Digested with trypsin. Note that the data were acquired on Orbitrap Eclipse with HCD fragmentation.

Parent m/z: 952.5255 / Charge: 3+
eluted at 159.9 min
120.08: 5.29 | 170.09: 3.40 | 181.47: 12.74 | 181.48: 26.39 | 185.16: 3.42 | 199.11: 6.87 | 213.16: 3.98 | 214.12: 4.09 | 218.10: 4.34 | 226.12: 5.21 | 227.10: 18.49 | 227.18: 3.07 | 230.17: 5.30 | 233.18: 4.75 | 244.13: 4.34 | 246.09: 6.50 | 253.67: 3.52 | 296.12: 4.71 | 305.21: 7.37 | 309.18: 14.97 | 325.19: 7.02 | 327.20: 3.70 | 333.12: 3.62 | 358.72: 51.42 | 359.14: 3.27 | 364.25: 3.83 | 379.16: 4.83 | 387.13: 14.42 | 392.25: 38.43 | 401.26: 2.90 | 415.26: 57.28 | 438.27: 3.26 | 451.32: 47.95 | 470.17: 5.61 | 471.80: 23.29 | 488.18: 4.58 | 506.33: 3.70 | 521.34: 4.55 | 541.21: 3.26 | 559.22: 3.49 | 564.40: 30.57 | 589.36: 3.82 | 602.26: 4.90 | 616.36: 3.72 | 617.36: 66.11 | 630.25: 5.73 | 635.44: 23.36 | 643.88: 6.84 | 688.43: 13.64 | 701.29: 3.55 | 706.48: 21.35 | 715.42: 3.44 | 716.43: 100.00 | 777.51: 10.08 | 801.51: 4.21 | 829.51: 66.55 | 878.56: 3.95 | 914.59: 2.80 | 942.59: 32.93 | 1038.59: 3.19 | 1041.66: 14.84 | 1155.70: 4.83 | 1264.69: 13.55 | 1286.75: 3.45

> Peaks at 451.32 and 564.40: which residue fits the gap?
Spacing 113.08 -> leucine or isoleucine (L/I), residue mass 113.08.

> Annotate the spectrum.
ion	m/z
y(1) +K(+304.21)	451.32
y(2) +I	564.40
y(3) +A	635.44
y(4) +A	706.48
y(5) +A	777.51
y(6) +T	878.56
y(7) +C(+57.02)	1038.59
y(9) +PE	1264.69
b(1) +(+304.21)-S	392.25
b(3) +PQ	617.36
b(4) +V	716.43
b(5) +I	829.51
b(6) +L	942.59
b(7) +V	1041.66
b(8) +N	1155.70
b(9) +M	1286.75
a(1)	364.25
a(3)	589.36
a(4)	688.43
a(5)	801.51
a(6)	914.59
internal VI-CO	185.16
internal PE-CO	199.11
internal VI	213.16
internal VN	214.12
internal NM-CO	218.10
internal PQ	226.12
internal PE	227.10
internal IL	227.18
internal TAA	244.13
internal NM	246.09
internal PQV	325.19
internal LVN	327.20
internal C(+57.02)TA	333.12
internal PEC(+57.02)	387.13
internal PQVI	438.27
internal PEC(+57.02)T	488.18
internal PEC(+57.02)TA	559.22
internal PEC(+57.02)TAA	630.25
imm. F	120.08
cleaved tag	305.21

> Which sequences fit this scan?
(+304.21)-SPQVILVNMASFPEC(+57.02)TAAAIK(+304.21) (prob. 0.99)

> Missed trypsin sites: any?
No site was missed.